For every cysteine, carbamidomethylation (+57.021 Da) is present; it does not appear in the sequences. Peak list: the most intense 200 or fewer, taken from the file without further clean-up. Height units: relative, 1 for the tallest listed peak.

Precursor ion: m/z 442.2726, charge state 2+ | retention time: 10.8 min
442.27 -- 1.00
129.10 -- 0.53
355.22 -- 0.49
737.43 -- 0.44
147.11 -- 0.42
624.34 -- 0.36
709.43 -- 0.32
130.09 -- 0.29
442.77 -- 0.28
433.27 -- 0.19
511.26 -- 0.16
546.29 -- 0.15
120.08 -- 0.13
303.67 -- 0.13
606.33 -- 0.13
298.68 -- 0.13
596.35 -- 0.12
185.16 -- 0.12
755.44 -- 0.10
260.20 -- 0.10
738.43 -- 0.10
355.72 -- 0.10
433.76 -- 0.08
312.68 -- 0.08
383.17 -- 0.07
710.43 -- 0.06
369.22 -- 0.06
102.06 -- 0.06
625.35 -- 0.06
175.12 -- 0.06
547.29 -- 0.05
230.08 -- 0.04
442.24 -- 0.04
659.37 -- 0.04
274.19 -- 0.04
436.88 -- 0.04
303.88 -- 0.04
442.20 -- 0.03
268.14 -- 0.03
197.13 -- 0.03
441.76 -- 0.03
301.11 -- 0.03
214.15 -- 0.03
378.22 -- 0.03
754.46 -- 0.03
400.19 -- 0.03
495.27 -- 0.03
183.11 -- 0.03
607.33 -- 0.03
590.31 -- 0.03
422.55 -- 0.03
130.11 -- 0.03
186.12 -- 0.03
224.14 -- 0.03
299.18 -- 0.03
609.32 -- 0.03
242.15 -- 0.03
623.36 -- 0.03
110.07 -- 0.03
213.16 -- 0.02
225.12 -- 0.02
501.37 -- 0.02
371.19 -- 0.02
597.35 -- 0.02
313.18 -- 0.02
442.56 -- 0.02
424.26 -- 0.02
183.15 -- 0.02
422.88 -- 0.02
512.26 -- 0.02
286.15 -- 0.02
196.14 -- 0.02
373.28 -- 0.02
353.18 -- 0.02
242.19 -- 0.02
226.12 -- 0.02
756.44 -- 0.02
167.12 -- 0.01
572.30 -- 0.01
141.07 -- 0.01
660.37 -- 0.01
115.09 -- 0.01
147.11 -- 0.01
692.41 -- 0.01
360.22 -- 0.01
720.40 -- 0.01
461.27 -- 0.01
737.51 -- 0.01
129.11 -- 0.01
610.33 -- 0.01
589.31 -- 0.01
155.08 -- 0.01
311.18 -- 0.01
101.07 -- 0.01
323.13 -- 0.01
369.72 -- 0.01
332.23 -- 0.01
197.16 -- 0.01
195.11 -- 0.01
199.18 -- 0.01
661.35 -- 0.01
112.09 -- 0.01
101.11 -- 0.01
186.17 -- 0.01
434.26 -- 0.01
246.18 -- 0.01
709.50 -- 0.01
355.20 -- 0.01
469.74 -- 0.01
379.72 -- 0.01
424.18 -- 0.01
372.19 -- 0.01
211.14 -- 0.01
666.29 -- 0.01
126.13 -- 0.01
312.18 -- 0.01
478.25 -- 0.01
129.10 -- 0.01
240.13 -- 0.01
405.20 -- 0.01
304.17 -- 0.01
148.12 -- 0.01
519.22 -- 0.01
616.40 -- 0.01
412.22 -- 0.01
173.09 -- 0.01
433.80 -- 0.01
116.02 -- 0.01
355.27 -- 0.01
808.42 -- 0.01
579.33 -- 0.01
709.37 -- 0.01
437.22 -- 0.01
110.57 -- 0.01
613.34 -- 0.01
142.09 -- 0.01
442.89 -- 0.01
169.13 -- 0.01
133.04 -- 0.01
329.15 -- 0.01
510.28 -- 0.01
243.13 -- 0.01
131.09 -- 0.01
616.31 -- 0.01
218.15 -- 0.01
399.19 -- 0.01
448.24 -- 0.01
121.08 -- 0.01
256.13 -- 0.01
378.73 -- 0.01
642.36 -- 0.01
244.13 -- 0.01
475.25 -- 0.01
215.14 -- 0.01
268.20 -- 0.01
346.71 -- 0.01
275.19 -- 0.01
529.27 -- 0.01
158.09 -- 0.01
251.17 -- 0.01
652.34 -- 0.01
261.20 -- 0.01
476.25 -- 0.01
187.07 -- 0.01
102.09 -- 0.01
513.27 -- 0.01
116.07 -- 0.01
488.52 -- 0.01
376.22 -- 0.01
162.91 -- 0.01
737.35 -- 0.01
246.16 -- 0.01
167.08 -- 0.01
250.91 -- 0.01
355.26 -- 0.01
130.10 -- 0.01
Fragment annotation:
147.11 → y1
260.20 → y2
373.28 → y3
501.37 → y4
616.40 → y5
268.14 → b2
383.17 → b3
511.26 → b4
256.13 → b4^2
624.34 → b5
312.68 → b5^2
737.43 → b6
369.22 → b6^2
129.10 → y1-H2O
130.09 → y1-NH3
242.19 → y2-H2O
355.27 → y3-H2O
606.33 → b5-H2O
303.67 → b5-H2O^2
720.40 → b6-NH3
596.35 → a5
709.43 → a6
433.27 → parent-H2O^2
442.27 → parent^2
244.13 → int. DK
101.07 → Imm-Q
101.11 → Imm-K
112.09 → Imm-R-NH3
131.09 → y1-NH3 13C
148.12 → y1 13C
261.20 → y2 13C
304.17 → b5-H2O^2 13C
313.18 → b5^2 13C
369.72 → b6^2 13C
433.76 → parent-H2O^2 13C
442.77 → parent^2 13C
512.26 → b4 13C
513.27 → b4 13C2
597.35 → a5 13C
625.35 → b5 13C
710.43 → a6 13C
738.43 → b6 13C
What it could be:
1) (-17.03)-QRDKLIK, very strong
Mods: cyclisation to pyroglutamate on the N-terminus
Chemical formula: C39H70N12O11
Matched intensity: 63%
Bond coverage: 5 of 6
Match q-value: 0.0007
Source protein: NADH dehydrogenase [ubiquinone] iron-sulfur protein 5 (NDUFS5, O43920)
Position in protein: 82-88
Taxon: Homo sapiens
Precursor neutral mass: 882.531 Da
Order taken from the database: Q1-R2

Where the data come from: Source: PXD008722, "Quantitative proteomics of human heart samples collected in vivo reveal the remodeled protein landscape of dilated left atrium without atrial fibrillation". Organism: Homo sapiens. Sample conditions: material: right atrium biopsy; clinical group: mitral valve regurgitation; fraction: 5. The proteins were cleaved with trypsin. Instrument used: Q Exactive. Fragmentation used: HCD.